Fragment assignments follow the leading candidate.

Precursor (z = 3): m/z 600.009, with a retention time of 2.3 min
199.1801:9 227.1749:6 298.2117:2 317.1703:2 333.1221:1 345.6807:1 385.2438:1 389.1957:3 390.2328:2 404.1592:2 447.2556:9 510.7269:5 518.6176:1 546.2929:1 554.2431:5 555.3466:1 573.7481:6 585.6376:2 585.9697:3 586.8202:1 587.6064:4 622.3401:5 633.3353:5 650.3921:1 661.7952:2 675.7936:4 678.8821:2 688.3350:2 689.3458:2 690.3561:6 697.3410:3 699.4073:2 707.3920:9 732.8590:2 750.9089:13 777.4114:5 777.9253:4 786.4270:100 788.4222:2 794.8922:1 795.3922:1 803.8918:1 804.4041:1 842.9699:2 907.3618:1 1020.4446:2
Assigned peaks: 199.1801 (a2) | 227.1749 (b2) | 298.2117 (b3) | 385.2438 (b4) | 555.3466 (b6) | 586.8202 (y11²⁺) | 622.3401 (y12²⁺) | 678.8821 (y13²⁺) | 707.3920 (y14²⁺) | 750.9089 (y15²⁺) | 786.4270 (y16²⁺) | 842.9699 (y17²⁺)
Plausible peptides:
* LIASGIADAVIEGGISRR | 0.90
Modifications: none
Formula: C77H136N24O25
Backbone bonds with an ion: 7 of 17
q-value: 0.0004
Order taken from the database: D8-R18

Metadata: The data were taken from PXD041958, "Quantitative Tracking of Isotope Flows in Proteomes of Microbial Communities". Sample conditions: organism: acid mine drainage microbial community; material: biofilm; time: time point 0; setting: laboratory bioreactor, 40 °C, aerobic. For digestion, trypsin was used. How were the spectra acquired? On LTQ Orbitrap Velos, using CID.